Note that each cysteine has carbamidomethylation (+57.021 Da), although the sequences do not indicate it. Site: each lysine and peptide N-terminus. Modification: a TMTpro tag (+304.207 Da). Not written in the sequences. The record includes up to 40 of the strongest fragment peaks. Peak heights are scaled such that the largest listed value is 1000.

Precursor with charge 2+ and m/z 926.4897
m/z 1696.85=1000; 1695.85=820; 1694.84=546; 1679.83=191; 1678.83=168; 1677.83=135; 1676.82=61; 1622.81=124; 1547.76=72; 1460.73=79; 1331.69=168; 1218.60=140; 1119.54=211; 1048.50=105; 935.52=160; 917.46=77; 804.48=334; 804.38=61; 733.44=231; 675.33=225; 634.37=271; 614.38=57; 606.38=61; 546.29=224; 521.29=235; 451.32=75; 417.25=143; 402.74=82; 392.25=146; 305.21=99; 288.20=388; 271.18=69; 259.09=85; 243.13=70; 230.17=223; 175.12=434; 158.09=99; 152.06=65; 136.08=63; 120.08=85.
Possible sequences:
1. SELVAMLEEEELR	secure
PTMs: only the fixed ones; Formula: C73[13C]7H135N17[15N]2O28S; Calculated monoisotopic mass: 1850.9620 Da; Bond coverage: 11 of 12; Organism: Homo sapiens; Precursor neutral mass: 1850.965 Da
Assignments:
158.09 → y1-NH3
175.12 → y1
243.13 → int. EL
259.09 → int. EE
271.18 → y2-NH3
288.20 → y2
305.21 → intact tag
392.25 → b1
417.25 → y3
521.29 → b2
546.29 → y4
606.38 → a3
634.37 → b3
675.33 → y5
733.44 → b4
804.48 → b5
917.46 → y7
935.52 → b6
1048.50 → y8
1119.54 → y9
1218.60 → y10
1331.69 → y11
1460.73 → y12

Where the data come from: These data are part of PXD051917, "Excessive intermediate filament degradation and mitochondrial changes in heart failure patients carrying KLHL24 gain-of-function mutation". The sample is from Homo sapiens. The protease used was trypsin. MS2 spectra: HCD, acquired on Orbitrap Exploris 480.